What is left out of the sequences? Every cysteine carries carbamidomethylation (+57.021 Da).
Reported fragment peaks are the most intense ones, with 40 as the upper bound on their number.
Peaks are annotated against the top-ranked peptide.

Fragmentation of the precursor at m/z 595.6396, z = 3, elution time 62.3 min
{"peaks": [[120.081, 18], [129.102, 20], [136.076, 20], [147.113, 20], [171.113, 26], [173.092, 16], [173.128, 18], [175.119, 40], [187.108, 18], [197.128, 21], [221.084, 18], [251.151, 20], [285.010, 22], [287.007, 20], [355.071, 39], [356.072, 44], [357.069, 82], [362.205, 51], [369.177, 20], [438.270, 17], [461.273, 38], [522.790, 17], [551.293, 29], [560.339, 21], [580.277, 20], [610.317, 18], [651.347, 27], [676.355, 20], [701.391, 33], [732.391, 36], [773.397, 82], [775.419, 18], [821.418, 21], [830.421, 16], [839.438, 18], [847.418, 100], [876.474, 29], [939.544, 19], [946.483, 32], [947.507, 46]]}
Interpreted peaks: 147.113 -> y1 +K | 362.205 -> y3 +SQ | 461.273 -> y4 +V | 560.339 -> y5 +V | 732.391 -> y7 +GD | 847.418 -> y8 +D | 946.483 -> y9 +V | 171.113 -> b2 +LG | 438.270 -> b5 +APV | 610.317 -> b7 +GD | 839.438 -> b9 +QT | 129.102 -> y1-H2O | 173.092 -> y3-NH3^2+ | 821.418 -> b9-H2O | 369.177 -> internal PVGD
Peptide matches:
* LGAPVGDQTVDGDVVSQK	99%
Modified residues: none | Formula: C75H125N21O29 | Monoisotopic mass: 1783.8952 Da | Matched intensity: 38% | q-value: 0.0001 | Taxon: Mycobacterium tuberculosis | Order not shown by the fragments: L1-G2, A3-V5, G6-D7, Q8-T9, G12-D13, S16-Q17

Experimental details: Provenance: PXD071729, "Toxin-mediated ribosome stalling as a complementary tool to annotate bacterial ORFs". organism=Mycobacterium tuberculosis H37Rv. The sample was digested using trypsin. Source instrument: Orbitrap Eclipse.